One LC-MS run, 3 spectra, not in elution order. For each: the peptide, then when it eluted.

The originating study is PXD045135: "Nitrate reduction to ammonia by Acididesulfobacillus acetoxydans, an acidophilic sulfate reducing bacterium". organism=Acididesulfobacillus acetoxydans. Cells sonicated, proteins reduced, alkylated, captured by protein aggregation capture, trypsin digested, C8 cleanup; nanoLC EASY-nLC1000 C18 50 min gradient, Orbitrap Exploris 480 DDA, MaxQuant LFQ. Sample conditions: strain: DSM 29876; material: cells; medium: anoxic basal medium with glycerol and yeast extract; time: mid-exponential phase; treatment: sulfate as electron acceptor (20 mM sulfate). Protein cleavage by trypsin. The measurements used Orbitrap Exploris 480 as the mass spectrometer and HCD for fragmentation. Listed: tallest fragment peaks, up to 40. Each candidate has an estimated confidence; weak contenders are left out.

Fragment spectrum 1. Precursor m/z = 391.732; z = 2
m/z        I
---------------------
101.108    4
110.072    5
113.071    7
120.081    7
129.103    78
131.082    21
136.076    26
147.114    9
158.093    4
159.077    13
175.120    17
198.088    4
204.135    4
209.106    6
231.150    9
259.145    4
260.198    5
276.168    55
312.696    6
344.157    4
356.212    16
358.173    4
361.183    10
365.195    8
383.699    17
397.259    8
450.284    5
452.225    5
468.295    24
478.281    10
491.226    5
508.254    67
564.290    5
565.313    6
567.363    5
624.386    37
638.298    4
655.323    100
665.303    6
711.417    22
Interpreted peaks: 147.11 is y1+, 260.20 is y2+, 397.26 is y3+, 468.30 is y4+, 567.36 is y5+, 624.39 is y6+, 312.70 is y6++, 711.42 is y7+, 356.21 is y7++, 159.08 is b2+, 129.10 is y1-H2O+, 450.28 is y4-H2O+, 198.09 is b3-H2O+, 131.08 is a2+, 365.20 is int(GVAH), 101.11 is immonium K, 110.07 is immonium H
Call: ASGVAHIK [99%]
Elution time: 10.7 minutes

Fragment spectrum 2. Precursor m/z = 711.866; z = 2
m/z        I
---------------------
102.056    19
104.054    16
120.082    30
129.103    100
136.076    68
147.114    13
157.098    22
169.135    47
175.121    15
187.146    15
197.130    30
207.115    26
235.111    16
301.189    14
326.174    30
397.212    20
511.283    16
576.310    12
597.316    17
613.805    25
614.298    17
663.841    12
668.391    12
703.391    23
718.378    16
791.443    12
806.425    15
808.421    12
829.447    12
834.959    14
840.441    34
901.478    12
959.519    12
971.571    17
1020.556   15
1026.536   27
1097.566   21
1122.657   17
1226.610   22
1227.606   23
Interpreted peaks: 175.12 is y1+, 597.32 is y4+, 840.44 is y6+, 1026.54 is y7+, 1097.57 is y8+, 1226.61 is y9+, 613.81 is y9++, 197.13 is b2+, 326.17 is b3+, 397.21 is b4+, 169.14 is a2+, 102.06 is immonium E, 120.08 is immonium F, 1227.61 is y9+ M+1
Call: PVEAWKDFQFR [99%]
Elution time: 32.4 minutes

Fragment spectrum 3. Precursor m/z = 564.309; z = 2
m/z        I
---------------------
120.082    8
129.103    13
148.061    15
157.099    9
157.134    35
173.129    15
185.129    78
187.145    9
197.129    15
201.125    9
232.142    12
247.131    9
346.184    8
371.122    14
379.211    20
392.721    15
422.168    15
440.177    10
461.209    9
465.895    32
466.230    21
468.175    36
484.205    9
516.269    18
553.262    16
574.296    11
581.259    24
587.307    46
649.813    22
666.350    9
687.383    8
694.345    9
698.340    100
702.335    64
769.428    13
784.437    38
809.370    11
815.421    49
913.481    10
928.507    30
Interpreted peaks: 232.14 is y2+, 346.18 is y3+, 461.21 is y4+, 574.30 is y5+, 687.38 is y6+, 784.44 is y7+, 392.72 is y7++, 913.48 is y8+, 197.13 is b2-H2O+, 187.15 is a2+
Call: ITEPLLDNGR [99%]
Elution time: 31.0 minutes